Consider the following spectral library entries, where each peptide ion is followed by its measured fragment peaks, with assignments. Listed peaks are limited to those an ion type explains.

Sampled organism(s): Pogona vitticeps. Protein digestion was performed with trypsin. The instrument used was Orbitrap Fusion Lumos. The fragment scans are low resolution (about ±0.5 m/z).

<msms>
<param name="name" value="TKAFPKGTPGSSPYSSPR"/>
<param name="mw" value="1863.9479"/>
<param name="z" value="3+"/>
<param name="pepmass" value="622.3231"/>
<x>157.1 230.2 353.8 446.3 518.0 580.6 609.3 610.4 701.4 706.4 709.6 712.4 793.4 818.7 831.6 880.4 882.6 937.5 985.5 1034.5 1159.6 1192.5</x>
<relInt>17 16 50 19 30 16 44 15 47 96 80 37 23 100 42 25 18 21 19 56 29 26</relInt>
<label>"y1-H2O" "b2" "y6++" "y4" "y10++" "b12++" "y5" "y5 13C" "b14-H2O++" "y6" "y14++" "b7-H2O" "y7" "y16++" "b8" "y8" "y17++" "y9" "b10" "y10" "b12" "y12"</label>
</msms>
Probability: 99%

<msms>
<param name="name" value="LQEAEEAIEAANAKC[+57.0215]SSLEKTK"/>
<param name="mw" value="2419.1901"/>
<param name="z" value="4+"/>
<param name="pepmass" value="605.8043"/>
<x>242.3 442.4 505.3 571.4 576.5 633.4 662.0 668.9 700.5 704.7 753.4 760.2 769.1 771.4 825.7 861.2 884.4 925.8 952.4 990.2 1080.6</x>
<relInt>8 6 5 10 16 14 10 26 14 56 12 23 100 34 37 27 7 16 10 10 4</relInt>
<label>"b2" "b4" "y4" "b5" "y10++" "y11++" "b13-H2O++" "y12++" "b6" "y13++" "b7-H2O" "y14-H2O++" "y14++" "b7" "y15++" "y16++" "b8" "y17++" "y8" "y18++" "y9"</label>
</msms>
Probability: 99%

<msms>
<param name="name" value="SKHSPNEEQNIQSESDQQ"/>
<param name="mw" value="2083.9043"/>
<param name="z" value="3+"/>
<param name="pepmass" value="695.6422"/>
<x>257.1 258.1 440.3 519.2 537.2 576.5 624.0 651.4 675.3 740.5 796.1 805.2 848.5 892.4 906.0 909.4 969.8 1037.4 1151.6 1264.6 1392.6</x>
<relInt>11 26 9 10 10 55 48 11 27 29 43 40 31 9 100 20 33 17 26 45 23</relInt>
<label>"y2-H2O" "y2-NH3" "b4" "b9++ or b5-H2O" "b5 or b14+++" "b10++" "b11-H2O++" "b6" "y6-H2O" "b13++" "b14-H2O++" "b14++" "b15++" "b8-NH3" "b16++" "b8" "b17++" "b9" "b10" "b11" "b12"</label>
</msms>
Probability: 99%

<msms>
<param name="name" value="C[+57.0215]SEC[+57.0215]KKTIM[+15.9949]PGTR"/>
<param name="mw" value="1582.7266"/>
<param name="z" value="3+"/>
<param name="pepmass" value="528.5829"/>
<x>175.1 248.1 377.1 430.3 475.4 537.1 577.4 604.5 665.2 669.0 690.4 712.6 791.4 793.3 894.4 919.6</x>
<relInt>8 14 11 100 28 23 41 41 7 50 16 44 24 12 7 13</relInt>
<label>"y1" "b2" "b3" "y4" "y12+++" "b4" "y5" "y10++" "b5" "y11++" "y6" "y12++" "y7" "b6" "b7" "y8"</label>
</msms>
Probability: 99%

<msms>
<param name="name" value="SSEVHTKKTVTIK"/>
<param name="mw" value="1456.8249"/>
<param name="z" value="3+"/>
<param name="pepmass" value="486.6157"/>
<x>157.1 175.1 260.2 286.2 304.2 345.4 361.3 409.4 422.7 449.4 457.8 460.0 480.8 519.5 528.5 540.3 561.4 569.1 578.1 600.1 633.5 642.6 656.6 677.1 686.1 689.6 769.4 817.5 918.6</x>
<relInt>2 14 4 6 4 4 4 3 9 6 24 12 47 12 35 4 13 9 41 8 43 100 11 14 80 14 3 17 16</relInt>
<label>"b2-H2O" "b2" "y2" "b3-H2O" "b3" "y6++" "y3" "y7++" "y11-H2O+++" "b8++" "y12+++" "y8++" "precursor-H2O+++" "y9-H2O++" "y9++" "b5" "y5" "y10-H2O++" "y10++" "b11++" "y11-H2O++" "y11++" "b12++" "y12-H2O++" "y12++" "y6" "b7" "y7" "y8"</label>
</msms>
Probability: 99%